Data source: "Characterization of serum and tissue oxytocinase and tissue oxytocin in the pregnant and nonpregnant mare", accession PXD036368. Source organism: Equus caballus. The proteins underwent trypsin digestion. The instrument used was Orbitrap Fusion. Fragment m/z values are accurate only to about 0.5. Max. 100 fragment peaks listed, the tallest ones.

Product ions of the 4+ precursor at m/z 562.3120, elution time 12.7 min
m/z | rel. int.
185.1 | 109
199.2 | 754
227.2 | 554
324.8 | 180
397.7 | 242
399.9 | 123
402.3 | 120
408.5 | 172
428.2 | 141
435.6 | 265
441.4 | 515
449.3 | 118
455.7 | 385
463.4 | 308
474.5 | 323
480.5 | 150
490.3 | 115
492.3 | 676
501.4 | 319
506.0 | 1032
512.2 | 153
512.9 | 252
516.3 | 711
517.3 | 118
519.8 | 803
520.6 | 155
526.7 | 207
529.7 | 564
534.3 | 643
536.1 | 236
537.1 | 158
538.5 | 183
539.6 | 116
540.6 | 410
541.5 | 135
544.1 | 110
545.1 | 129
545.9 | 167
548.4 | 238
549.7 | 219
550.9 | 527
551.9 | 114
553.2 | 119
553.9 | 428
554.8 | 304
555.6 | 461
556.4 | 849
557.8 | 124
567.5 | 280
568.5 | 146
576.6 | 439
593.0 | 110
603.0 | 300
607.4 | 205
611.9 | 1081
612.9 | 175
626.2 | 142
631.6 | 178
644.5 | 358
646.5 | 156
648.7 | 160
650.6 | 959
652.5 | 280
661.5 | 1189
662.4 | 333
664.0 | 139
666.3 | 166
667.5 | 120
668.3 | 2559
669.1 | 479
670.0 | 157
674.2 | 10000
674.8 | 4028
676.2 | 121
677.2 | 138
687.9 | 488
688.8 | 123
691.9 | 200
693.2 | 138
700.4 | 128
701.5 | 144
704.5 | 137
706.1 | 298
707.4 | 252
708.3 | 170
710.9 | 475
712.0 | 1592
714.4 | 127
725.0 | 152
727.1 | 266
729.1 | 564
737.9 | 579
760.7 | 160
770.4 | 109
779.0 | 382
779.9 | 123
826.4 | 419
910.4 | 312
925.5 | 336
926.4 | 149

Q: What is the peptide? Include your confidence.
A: IIAGDKEVVVAQNDKHTGPVR (confidence 0.99)

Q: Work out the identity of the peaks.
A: 199.2: a2; 227.2: b2; 548.4: b11++; 611.9: y11++; 650.6: y18+++; 661.5: y12++; 674.2: y19+++; 710.9: y13++; 712.0: y20+++; 826.4: b8; 925.5: b9; 926.4: b9 13C

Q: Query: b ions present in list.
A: b2, b8, b9 and b11.

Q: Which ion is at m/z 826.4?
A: The identity of the m/z 826.4 peak is b8: the first 8 residues (IIAGDKEV), charge 1+.

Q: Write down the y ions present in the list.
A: y11, y12, y13, y18, y19 and y20.

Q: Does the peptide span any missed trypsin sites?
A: 2 skipped, after K6 and K15.